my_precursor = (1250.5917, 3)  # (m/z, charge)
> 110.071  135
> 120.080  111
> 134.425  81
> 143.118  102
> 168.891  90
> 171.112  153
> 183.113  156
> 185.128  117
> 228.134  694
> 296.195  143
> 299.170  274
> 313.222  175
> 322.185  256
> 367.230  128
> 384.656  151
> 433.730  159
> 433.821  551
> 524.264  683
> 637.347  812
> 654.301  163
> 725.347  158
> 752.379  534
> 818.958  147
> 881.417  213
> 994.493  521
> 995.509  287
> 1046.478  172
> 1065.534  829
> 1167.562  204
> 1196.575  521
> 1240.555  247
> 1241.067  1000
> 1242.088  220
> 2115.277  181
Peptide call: GAISQANINLIGSHC(+57.02)GVSTGEDGVSQMALEDLAMFR picked at isotope +1 (prob. 0.55); alternatively something else (prob. 0.45)
Assigned peaks: y2 = 322.185, y4 = 524.264, y5 = 637.347, y6 = 752.379, y7 = 881.417, y8 = 994.493, y9 = 1065.534, y10 = 1196.575, y11-NH3(2+) = 654.301, int IG-CO = 143.118, int IG = 171.112, int AI = 185.128, int NI = 228.134, int ANI = 299.170, imm. H = 110.071, imm. F = 120.080

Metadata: Sample species: Homo sapiens. The data were collected using HCD fragmentation.